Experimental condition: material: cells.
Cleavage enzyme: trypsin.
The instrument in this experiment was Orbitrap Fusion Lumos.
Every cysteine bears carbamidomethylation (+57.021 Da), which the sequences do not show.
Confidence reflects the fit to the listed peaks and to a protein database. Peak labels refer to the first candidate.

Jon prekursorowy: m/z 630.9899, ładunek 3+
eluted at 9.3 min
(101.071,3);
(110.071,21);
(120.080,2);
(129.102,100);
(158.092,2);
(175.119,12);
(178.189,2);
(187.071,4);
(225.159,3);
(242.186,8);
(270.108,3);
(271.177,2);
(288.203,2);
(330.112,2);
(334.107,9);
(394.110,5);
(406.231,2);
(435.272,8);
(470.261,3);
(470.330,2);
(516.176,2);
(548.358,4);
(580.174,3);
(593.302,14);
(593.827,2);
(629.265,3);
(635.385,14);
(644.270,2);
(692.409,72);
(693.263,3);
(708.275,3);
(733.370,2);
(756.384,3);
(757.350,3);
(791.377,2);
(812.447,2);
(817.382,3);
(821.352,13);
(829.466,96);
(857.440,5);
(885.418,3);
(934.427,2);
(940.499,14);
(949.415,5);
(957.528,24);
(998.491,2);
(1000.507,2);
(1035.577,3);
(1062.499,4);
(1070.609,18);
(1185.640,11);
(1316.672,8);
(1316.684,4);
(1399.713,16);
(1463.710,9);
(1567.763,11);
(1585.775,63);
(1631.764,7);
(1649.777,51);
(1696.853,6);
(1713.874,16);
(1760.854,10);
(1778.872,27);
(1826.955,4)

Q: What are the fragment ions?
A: [(175.119, "y1 +R"), (288.203, "y2 +L"), (435.272, "y3 +F"), (548.358, "y4 +L"), (635.385, "y5 +S"), (692.409, "y6 +G"), (829.466, "y7 +H"), (957.528, "y8 +Q"), (1070.609, "y9 +L"), (1185.640, "y10 +D"), (1316.684, "y11 +M"), (1463.710, "y12 +M[+15.9949]"), (1649.777, "y14 +GE"), (242.186, "b2 +LK"), (821.352, "b7"), (934.427, "b8 +L"), (1062.499, "b9 +Q"), (158.092, "y1-NH3"), (271.177, "y2-NH3"), (812.447, "y7-NH3"), (406.231, "y7-H2O++"), (940.499, "y8-NH3"), (470.261, "y8-H2O++"), (1399.713, "y12-CH4SO"), (1585.775, "y14-CH4SO"), (1631.764, "y14-H2O"), (1713.874, "y15-CH4SO"), (1760.854, "y15-NH3"), (225.159, "b2-NH3"), (757.350, "b7-CH4SO"), (998.491, "b9-CH4SO"), (187.071, "int(GE)"), (334.107, "int(GEM[+15.9949])"), (394.110, "int(M[+15.9949]MD)"), (101.071, "imm. Q"), (110.071, "imm. H"), (120.080, "imm. F")]

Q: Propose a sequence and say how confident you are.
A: LKGEM[+15.9949]MDLQHGSLFLR
Certainty: 0.95
Could also be: LKGEMM[+15.9949]DLQHGSLFLR (confidence 0.05)
The site of the modification is ambiguous.

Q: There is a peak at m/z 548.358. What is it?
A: Peak at m/z 548.358, assigned y4: the last 4 residues (LFLR), charge 1+.

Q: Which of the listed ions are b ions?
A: b2, b7, b8 and b9.

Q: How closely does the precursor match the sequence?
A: We calculate m/z 630.9903, so the error is -0.7 ppm.

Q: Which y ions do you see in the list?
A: y1, y2, y3, y4, y5, y6, y7, y8, y9, y10, y11, y12 and y14.